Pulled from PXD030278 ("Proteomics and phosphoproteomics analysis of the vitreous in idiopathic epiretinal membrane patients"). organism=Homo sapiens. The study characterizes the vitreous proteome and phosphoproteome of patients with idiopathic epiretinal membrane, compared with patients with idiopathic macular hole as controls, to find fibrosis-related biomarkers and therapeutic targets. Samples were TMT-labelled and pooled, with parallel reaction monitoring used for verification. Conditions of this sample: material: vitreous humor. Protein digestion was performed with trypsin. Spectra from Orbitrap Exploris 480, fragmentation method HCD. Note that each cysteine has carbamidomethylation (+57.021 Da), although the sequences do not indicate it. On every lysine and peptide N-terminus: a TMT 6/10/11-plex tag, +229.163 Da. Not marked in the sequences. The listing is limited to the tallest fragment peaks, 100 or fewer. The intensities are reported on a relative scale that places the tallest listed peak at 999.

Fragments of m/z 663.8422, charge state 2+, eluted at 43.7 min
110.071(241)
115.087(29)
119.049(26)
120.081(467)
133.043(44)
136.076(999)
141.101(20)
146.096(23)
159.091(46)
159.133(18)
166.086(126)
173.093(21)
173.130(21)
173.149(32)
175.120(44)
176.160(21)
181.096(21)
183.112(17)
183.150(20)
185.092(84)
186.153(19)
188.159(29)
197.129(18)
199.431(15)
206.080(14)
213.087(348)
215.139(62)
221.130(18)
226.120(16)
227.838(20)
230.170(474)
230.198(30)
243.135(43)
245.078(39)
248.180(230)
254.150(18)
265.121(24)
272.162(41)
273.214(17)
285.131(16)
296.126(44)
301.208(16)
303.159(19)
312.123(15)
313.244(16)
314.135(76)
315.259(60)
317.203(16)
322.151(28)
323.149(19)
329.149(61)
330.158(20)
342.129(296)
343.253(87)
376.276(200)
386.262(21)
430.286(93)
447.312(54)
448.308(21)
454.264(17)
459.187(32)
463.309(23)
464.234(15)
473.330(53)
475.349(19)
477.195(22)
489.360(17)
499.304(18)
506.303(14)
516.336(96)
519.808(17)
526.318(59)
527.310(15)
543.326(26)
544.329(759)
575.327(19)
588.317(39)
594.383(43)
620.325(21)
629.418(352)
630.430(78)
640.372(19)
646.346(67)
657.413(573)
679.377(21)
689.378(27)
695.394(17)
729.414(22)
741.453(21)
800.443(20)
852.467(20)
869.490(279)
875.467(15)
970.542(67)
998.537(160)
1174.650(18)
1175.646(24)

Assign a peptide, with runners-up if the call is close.
ISNIPDEYF
Est. probability: 99%
Alternatives: none close

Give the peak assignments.
166.086 = y1, 329.149 = y2, 343.253 = b1, 430.286 = b2, 544.329 = b3, 657.413 = b4, 869.490 = b6, 998.537 = b7, 526.318 = b3-H2O, 852.467 = b6-NH3, 315.259 = a1, 516.336 = a3, 629.418 = a4, 970.542 = a7, 185.092 = internal PD-CO, 213.087 = internal PD, 245.078 = internal DE, 342.129 = internal PDE, 120.081 = immonium F, 136.076 = immonium Y, 230.170 = cleaved tag

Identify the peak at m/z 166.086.
The annotation at m/z 166.086 is y1, which stands for the last residue (F), charge 1+.